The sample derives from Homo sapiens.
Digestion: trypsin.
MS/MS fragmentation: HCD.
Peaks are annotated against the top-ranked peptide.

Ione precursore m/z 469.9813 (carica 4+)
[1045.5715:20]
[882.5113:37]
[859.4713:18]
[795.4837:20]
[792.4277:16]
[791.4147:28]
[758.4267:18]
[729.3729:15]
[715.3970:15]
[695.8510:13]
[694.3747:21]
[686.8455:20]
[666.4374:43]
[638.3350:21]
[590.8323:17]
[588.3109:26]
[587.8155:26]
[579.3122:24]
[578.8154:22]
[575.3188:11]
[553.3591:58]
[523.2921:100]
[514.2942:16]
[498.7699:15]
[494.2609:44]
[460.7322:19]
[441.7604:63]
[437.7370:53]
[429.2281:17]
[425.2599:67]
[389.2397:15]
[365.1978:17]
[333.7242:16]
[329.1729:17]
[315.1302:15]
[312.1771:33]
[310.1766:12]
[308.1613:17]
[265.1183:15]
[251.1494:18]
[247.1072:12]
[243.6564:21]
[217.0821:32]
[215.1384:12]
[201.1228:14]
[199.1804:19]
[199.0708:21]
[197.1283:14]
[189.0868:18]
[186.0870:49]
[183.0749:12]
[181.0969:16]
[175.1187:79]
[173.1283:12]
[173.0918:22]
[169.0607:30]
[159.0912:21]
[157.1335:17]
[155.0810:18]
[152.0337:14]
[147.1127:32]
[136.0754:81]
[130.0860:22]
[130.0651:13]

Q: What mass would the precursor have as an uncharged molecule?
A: Evaluating 4 × (m/z − 1.00728) gives 1875.896 Da.

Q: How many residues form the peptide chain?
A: Number of residues: 16.

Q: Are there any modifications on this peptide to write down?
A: Nope.

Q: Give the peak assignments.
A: 175.1187 y1, 312.1771 y2, 425.2599 y3, 553.3591 y4, 666.4374 y5, 333.7242 y5^2, 795.4837 y6, 882.5113 y7, 441.7604 y7^2, 1045.5715 y8, 523.2921 y8^2, 587.8155 y9^2, 638.3350 y10^2, 695.8510 y11^2, 186.0870 b2, 315.1302 b3, 389.2397 y6-H2O^2, 514.2942 y8-H2O^2, 578.8154 y9-H2O^2, 686.8455 y11-H2O^2, 169.0607 b2-NH3, 155.0810 internal-AT-H2O, 173.0918 internal-AT, 189.0868 internal-TD-CO, 199.0708 internal-TD-H2O, 217.0821 internal-TD, 251.1494 internal-IH, 136.0754 imm Y, 579.3122 y9-H2O^2 isotope

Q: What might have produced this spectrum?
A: GQEATDTEYSEIKIHR
Estimated confidence: high

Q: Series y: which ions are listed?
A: y1, y2, y3, y4, y5, y6, y7, y8, y9, y10 and y11.

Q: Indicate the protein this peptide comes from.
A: Sialic acid-binding Ig-like lectin 9 (SIGLEC9, Q9Y336), residues 448 to 463.